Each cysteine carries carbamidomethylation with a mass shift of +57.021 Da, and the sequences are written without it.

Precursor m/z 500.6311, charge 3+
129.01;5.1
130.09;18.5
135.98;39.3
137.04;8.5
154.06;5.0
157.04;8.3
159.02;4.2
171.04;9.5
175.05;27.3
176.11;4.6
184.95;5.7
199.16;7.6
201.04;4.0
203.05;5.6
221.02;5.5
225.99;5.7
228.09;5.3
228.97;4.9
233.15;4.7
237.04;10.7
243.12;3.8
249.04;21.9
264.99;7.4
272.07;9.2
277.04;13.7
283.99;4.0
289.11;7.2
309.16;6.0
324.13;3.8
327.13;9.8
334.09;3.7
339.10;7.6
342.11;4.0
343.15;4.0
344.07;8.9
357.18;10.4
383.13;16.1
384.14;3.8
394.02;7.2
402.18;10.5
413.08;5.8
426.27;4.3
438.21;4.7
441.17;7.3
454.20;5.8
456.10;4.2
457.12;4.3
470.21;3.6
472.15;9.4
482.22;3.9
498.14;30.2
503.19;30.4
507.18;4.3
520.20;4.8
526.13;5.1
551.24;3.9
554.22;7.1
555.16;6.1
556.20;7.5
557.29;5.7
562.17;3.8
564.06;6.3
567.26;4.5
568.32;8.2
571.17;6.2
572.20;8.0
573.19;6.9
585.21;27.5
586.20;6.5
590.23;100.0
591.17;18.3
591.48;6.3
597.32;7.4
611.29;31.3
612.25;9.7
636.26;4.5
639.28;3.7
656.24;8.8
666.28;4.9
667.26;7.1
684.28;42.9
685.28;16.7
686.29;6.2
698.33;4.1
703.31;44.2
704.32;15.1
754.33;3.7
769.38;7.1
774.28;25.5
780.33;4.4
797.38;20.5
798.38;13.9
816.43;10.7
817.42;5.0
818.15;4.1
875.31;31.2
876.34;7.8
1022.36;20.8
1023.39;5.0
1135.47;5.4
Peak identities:
  157.04 y1-H2O
  175.05 y1
  225.99 b2-H2O
  237.04 b4²⁺
  272.07 y2-NH3
  289.11 y2
  339.10 b3-H2O
  357.18 b3
  402.18 y3
  472.15 b4
  503.19 y4
  567.26 b5-H2O
  585.21 b5
  586.20 b5 M+1
  590.23 y5
  591.17 y5 M+1
  666.28 b6-H2O
  684.28 b6
  685.28 b6 M+1
  703.31 y6
  704.32 y6 M+1
  797.38 b7
  816.43 y7
  817.42 y7 M+1
Top candidate: KDLDLVIISTINR
Conf.: 0.99
Lower-ranked matches: none
Modified residues: none
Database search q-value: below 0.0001
Source protein: Oxidoreductase-like (Tery_0913, Q117L2)
Taxon: Trichodesmium erythraeum
Precursor neutral mass: 1498.871 Da

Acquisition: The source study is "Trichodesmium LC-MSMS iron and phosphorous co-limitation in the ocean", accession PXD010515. This sample is of Trichodesmium erythraeum IMS101 origin. Proteins were proteolysed with trypsin. Spectrometer: Orbitrap Fusion. The fragment scans are low resolution (about ±0.5 m/z).